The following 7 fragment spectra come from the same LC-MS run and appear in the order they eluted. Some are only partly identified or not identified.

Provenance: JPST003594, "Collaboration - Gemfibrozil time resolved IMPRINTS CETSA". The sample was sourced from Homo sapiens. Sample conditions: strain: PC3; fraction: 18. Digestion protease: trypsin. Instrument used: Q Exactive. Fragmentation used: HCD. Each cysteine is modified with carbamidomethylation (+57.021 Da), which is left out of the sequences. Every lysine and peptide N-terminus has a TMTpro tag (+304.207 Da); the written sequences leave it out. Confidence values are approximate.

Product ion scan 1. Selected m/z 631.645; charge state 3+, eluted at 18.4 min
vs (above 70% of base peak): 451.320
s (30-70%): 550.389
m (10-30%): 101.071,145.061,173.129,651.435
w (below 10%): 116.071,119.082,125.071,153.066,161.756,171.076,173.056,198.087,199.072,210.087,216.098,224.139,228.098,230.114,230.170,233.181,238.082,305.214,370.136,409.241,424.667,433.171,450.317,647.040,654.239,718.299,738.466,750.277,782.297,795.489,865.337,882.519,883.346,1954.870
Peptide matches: no peptide assigned

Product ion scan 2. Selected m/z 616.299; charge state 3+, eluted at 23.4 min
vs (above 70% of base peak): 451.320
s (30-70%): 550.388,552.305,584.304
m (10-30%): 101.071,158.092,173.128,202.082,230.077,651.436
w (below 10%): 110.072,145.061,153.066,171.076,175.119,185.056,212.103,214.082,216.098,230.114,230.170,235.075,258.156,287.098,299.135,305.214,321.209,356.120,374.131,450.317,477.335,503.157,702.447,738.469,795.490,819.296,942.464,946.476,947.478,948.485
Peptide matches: not identified

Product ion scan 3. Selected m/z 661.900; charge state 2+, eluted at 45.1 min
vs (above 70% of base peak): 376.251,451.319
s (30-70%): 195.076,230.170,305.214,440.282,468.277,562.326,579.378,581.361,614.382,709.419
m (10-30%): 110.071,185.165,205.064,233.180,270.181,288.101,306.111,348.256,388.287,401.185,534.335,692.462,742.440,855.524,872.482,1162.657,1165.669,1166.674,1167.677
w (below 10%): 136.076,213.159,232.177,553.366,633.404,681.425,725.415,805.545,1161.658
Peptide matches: unidentified

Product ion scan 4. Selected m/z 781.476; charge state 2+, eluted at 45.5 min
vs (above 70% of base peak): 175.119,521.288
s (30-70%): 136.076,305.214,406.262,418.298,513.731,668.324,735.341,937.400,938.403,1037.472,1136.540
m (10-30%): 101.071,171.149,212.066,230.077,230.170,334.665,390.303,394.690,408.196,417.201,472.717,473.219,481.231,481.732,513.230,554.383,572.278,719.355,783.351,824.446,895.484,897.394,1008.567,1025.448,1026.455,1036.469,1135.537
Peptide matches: no confident match

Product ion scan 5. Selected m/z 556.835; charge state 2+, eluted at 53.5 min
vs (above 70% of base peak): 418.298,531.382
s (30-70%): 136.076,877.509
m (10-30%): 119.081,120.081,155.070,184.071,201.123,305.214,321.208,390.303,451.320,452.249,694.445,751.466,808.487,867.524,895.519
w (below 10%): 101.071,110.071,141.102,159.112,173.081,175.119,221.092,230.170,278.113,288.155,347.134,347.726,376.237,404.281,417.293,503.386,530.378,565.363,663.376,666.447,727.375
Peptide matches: no reliable match

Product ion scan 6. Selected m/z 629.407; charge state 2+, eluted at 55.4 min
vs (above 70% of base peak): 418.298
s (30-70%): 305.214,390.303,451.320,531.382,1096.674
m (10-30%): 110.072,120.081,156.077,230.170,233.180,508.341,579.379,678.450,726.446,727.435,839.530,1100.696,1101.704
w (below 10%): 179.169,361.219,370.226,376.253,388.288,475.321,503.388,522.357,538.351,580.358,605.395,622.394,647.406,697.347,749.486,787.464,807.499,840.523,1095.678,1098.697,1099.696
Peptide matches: no reliable match

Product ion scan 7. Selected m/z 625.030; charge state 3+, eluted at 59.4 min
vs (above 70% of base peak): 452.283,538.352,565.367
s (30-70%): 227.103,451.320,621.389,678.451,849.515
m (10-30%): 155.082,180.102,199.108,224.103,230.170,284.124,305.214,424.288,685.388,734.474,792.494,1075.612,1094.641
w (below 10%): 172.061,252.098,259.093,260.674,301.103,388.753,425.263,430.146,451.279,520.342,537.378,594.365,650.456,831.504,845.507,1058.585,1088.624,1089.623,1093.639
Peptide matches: none found